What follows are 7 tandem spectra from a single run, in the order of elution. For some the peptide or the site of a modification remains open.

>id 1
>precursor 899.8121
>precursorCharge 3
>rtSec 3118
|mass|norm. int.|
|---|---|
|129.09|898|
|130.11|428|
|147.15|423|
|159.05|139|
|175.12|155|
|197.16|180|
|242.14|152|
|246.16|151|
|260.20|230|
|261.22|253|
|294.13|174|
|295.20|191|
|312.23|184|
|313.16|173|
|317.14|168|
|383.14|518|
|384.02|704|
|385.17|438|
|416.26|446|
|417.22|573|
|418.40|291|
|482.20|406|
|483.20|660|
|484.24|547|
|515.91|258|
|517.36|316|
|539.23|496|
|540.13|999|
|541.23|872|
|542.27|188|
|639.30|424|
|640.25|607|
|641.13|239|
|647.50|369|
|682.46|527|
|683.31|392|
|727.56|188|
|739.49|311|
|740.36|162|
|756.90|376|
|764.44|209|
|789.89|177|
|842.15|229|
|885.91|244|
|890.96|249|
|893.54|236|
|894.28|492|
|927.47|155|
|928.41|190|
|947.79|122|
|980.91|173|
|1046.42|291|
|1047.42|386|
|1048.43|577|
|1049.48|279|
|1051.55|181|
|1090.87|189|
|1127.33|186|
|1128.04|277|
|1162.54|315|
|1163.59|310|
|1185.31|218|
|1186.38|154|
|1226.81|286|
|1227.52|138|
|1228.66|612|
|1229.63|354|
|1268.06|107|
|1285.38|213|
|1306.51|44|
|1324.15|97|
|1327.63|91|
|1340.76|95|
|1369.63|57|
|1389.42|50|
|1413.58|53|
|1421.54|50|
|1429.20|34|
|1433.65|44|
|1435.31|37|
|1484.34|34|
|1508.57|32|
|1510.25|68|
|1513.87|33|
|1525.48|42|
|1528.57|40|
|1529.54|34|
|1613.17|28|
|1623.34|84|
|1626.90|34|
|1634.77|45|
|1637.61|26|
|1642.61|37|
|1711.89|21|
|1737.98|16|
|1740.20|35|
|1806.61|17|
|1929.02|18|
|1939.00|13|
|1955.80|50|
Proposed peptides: {"KISN(deam)GEGVERVFQTHSPVVDSIAVK": "fairly confident"}
Mods: deamidation on N4
Labelled peaks: 129.09 [y1-H2O]; 147.15 [y1]; 159.05 [y3^2]; 242.14 [b2]; 246.16 [y2]; 312.23 [b3-NH3]; 317.14 [y3]; 517.36 [y5]; 756.90 [b21^3]; 764.44 [y14^2]; 885.91 [b16^2]; 927.47 [y9]; 947.79 [y17-H2O^2]; 1128.04 [y21^2]; 1185.31 [y22^2]; 1226.81 [b23^2]; 1228.66 [y23^2]; 1285.38 [y24^2]; 1626.90 [y15]

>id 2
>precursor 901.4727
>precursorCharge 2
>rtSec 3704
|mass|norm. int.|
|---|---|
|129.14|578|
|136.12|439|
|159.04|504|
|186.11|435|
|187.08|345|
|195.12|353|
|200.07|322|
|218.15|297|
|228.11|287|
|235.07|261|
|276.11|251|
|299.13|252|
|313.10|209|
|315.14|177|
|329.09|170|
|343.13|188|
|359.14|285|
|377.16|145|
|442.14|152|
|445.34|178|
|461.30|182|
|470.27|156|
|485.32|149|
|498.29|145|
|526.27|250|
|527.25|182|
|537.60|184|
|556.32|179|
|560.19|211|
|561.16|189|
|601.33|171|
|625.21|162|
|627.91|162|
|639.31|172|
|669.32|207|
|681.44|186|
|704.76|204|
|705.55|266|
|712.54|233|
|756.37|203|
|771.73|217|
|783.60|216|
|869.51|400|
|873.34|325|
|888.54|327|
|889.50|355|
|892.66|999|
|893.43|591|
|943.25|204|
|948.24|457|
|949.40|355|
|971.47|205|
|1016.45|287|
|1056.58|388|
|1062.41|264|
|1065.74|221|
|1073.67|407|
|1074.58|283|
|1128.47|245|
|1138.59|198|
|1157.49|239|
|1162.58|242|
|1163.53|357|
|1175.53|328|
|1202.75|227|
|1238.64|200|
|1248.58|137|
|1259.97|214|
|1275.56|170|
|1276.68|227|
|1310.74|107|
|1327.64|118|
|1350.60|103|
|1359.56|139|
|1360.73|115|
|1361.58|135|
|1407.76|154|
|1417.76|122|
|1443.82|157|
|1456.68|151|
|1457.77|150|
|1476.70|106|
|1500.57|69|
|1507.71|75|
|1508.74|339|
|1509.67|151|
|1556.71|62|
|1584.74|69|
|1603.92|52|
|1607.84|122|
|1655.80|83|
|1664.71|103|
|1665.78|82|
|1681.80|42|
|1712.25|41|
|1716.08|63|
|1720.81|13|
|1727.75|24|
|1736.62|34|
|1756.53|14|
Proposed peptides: {"HGVTMLTLGQYLQ(deam)PSR": "leaning", "HGVTMLTLGQ(deam)YLQPSR": "doubtful"}
Labelled peaks (best match): 136.12 [imm. Y]; 195.12 [b2]; 276.11 [b3-H2O]; 359.14 [y3]; 377.16 [b4-H2O]; 470.27 [y4-H2O]; 498.29 [a5]; 526.27 [b5]; 601.33 [y5]; 639.31 [b6]; 892.66 [precursor-H2O^2]; 949.40 [y8]; 1062.41 [y9]; 1163.53 [y10]; 1276.68 [y11]; 1407.76 [y12]; 1443.82 [b13]; 1508.74 [y13]; 1509.67 [y13 M+1]; 1607.84 [y14]; 1664.71 [y15]; 1665.78 [y15 M+1]

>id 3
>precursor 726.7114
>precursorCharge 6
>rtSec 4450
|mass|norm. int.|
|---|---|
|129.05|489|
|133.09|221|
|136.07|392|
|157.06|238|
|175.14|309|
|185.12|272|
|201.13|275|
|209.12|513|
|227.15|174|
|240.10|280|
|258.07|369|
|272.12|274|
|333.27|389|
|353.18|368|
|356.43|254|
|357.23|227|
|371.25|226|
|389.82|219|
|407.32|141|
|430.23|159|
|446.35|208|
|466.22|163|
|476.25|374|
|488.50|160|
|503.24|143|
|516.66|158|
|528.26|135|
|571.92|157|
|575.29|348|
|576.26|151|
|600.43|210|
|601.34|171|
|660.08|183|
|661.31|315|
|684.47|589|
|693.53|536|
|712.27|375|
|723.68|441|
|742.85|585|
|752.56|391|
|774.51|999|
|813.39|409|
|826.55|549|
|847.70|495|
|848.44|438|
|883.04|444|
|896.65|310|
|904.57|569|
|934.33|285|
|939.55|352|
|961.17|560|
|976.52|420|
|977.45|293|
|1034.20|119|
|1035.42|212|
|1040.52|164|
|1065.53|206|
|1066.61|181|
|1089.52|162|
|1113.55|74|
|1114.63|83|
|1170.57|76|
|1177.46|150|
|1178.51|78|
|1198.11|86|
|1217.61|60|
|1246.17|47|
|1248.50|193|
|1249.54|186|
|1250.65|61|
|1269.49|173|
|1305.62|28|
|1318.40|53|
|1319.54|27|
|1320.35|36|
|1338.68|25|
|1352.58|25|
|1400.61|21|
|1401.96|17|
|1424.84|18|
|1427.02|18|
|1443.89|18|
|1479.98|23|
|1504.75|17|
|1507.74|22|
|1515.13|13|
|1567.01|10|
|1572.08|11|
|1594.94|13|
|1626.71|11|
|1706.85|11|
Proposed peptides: {"HAFATHLLNHGADLRVVQMLLGHSDLSTTQIYTHVATER picked at isotope +2": "fairly confident", "HAFATHLLNHGADLRVVQ(deam)MLLGHSDLSTTQIYTHVATER picked at isotope +1": "doubtful"}
Mods: none
Labelled peaks (best match): 136.07 [imm. Y]; 157.06 [y1-H2O]; 175.14 [y1]; 209.12 [b2]; 333.27 [b6^2]; 389.82 [b7^2]; 407.32 [y7^2]; 446.35 [b8^2]; 476.25 [y4]; 503.24 [b9^2]; 528.26 [b5]; 571.92 [b10^2]; 575.29 [y5]; 576.26 [y5 M+1]; 600.43 [b11^2]; 660.08 [y11^2]; 693.53 [b13^2]; 712.27 [y6]; 723.68 [precursor-H2O^6]; 813.39 [y7]; 976.52 [y8]; 977.45 [y8 M+1]; 1065.53 [y19^2 or y29-H2O^3]; 1089.52 [y9]; 1114.63 [a10]; 1198.11 [b22^2]; 1217.61 [y10]

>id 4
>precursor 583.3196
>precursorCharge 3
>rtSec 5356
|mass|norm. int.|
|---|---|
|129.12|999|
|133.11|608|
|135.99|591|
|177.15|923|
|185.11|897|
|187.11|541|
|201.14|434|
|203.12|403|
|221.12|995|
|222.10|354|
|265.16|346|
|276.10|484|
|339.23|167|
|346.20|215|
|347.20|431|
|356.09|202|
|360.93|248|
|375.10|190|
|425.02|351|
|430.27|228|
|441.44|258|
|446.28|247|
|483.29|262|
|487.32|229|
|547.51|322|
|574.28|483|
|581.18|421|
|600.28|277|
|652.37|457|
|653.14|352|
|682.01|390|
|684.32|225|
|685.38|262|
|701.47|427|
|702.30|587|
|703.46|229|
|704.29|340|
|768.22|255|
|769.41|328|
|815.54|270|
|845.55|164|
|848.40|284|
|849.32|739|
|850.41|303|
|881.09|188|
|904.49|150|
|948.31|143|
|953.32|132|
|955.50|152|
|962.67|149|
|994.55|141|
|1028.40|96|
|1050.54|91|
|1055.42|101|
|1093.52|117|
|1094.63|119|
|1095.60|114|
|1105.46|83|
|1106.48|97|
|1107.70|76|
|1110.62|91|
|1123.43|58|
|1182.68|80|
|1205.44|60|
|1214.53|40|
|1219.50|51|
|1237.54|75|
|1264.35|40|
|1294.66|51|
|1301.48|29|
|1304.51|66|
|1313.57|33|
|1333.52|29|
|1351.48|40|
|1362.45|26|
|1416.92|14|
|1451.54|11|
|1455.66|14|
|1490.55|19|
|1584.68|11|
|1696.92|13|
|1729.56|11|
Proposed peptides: {"IAIVNMGSLFQQVAQ(deam)K": "confident"}
Mods: deamidation on Q15
Labelled peaks: 129.12 [y1-H2O]; 185.11 [b2]; 276.10 [y2]; 347.20 [y3]; 441.44 [b9-H2O^2]; 446.28 [y4]; 483.29 [a5]; 574.28 [y5]; 684.32 [y6-H2O]; 685.38 [y6-NH3]; 701.47 [b13^2]; 702.30 [y6]; 703.46 [y6 M+1]; 849.32 [y7]; 850.41 [y7 M+1]; 1106.48 [y10]; 1219.50 [y11-H2O]; 1237.54 [y11]; 1333.52 [y12-H2O]; 1351.48 [y12]

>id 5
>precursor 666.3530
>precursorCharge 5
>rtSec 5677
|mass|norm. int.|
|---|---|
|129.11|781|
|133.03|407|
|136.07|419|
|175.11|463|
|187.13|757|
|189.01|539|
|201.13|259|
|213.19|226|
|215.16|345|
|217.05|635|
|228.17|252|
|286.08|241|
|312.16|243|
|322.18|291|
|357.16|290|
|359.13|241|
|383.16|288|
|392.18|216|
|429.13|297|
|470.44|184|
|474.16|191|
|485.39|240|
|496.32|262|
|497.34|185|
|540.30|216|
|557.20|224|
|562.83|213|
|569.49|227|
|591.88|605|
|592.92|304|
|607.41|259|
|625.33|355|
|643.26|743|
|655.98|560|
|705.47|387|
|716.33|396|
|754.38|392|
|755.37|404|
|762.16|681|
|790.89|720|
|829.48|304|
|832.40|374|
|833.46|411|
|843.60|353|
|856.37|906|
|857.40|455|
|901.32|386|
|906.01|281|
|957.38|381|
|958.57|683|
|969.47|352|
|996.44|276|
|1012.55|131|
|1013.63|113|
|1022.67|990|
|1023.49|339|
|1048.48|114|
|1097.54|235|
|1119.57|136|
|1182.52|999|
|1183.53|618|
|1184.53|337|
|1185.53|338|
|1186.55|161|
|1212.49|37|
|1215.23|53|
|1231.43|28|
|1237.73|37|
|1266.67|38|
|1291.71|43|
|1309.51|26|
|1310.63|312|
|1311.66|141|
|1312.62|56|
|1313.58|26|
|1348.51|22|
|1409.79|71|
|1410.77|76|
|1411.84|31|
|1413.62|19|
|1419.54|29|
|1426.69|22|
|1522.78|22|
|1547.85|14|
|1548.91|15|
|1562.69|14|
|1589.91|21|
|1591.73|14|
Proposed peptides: {"DTLTDK(me3)IAGLDVGADDYLVKPFALEELHAR": "fairly confident"}
Mods: trimethylation on K6
Labelled peaks: 136.07 [imm. Y]; 175.11 [y1]; 189.01 [a2]; 217.05 [b2]; 228.17 [y2-H2O]; 312.16 [b3-H2O]; 359.13 [b6^2]; 383.16 [y3]; 496.32 [y4]; 591.88 [y10^2]; 625.33 [y5]; 655.98 [y11^2]; 705.47 [y12^2]; 716.33 [b6]; 754.38 [y6]; 755.37 [b15-H2O^2]; 829.48 [b7]; 843.60 [y14^2]; 901.32 [y15^2]; 957.38 [b9]; 958.57 [y16^2]; 1022.67 [y18^2]; 1182.52 [y10]; 1183.53 [y10 M+1]; 1185.53 [b11]; 1186.55 [b11 M+1]; 1231.43 [b23^2]; 1266.67 [b12-H2O]; 1310.63 [y11]; 1311.66 [y11 M+1]; 1409.79 [y12]; 1410.77 [y12 M+1]; 1522.78 [y13]

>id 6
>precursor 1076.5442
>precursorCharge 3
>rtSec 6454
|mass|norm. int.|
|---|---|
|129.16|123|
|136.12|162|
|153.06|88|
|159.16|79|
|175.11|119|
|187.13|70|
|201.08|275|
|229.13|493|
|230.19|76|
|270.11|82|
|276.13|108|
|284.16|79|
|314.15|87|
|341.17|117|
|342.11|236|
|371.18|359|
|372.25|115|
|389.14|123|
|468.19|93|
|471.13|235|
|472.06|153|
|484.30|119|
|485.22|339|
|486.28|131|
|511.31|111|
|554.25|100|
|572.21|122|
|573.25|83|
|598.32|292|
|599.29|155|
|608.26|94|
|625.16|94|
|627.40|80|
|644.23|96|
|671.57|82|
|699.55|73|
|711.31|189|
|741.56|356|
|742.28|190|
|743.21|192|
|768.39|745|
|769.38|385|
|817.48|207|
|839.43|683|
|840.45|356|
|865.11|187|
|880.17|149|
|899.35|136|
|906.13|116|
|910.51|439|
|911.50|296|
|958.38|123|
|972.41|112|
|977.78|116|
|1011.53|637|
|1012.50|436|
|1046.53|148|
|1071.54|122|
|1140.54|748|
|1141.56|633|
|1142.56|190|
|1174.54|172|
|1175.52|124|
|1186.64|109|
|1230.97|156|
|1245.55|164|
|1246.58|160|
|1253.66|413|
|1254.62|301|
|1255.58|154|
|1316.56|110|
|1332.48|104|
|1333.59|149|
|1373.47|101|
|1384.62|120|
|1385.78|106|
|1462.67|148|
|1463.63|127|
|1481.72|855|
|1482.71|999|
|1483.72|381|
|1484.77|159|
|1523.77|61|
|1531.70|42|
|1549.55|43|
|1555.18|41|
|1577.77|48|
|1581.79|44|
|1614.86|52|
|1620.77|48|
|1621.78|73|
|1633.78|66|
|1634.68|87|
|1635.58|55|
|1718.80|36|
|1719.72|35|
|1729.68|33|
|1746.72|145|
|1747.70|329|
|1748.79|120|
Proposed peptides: {"YPHLPYQFQ(deam)ASENGLPMIETAAGLLNPVR": "leaning", "YPHLPYQFQASEN(deam)GLPMIETAAGLLNPVR": "doubtful"}
Labelled peaks (best match): 175.11 [y1]; 371.18 [y3]; 372.25 [y3 M+1]; 468.19 [y4-NH3]; 485.22 [y4]; 486.28 [y4 M+1]; 511.31 [b4]; 598.32 [y5]; 608.26 [b5]; 627.40 [y12^2]; 711.31 [y6]; 741.56 [y14^2]; 768.39 [y7]; 769.38 [y7 M+1]; 817.48 [b14^2 or y16-H2O^2]; 839.43 [y8]; 840.45 [y8 M+1]; 899.35 [b7]; 910.51 [y9]; 911.50 [y9 M+1]; 1011.53 [y10]; 1012.50 [y10 M+1]; 1046.53 [b8]; 1140.54 [y11]; 1141.56 [y11 M+1]; 1230.97 [b22^2]; 1253.66 [y12]; 1254.62 [y12 M+1]; 1316.56 [b11-NH3]; 1333.59 [b11]; 1384.62 [y13]; 1385.78 [y13 M+1]; 1462.67 [b12]; 1463.63 [b12 M+1]; 1481.72 [y14]; 1523.77 [y28-H2O^2]; 1577.77 [y15-NH3]; 1718.80 [a15]; 1729.68 [b15-NH3]; 1746.72 [b15]

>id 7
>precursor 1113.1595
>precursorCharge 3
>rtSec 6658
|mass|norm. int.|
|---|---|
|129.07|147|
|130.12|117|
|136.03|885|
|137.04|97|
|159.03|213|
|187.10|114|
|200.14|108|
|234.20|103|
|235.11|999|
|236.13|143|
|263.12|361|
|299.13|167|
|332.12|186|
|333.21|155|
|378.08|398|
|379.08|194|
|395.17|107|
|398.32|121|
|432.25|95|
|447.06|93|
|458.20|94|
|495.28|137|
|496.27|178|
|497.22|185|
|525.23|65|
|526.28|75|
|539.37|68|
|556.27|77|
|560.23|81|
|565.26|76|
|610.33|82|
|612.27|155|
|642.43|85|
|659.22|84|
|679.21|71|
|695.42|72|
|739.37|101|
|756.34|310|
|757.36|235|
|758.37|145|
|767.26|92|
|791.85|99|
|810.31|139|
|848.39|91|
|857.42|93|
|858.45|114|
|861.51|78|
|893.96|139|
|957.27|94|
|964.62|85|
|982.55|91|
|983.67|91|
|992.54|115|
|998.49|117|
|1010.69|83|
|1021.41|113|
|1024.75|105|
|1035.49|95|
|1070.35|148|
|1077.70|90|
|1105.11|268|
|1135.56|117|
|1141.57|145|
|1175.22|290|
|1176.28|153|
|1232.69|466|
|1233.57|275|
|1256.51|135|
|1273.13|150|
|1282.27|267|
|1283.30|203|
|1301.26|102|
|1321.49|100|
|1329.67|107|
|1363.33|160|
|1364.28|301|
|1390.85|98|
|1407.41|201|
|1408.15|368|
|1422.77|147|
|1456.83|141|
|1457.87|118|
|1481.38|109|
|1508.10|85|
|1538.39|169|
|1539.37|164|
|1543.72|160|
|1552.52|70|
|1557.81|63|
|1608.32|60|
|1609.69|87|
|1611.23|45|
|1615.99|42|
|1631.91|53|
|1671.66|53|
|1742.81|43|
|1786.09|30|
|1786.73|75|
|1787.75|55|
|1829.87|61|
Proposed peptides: none found

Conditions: Digestion protease: trypsin. These are HCD spectra acquired on Orbitrap Fusion. Fragments were measured at unit resolution, so match them within 0.5 m/z.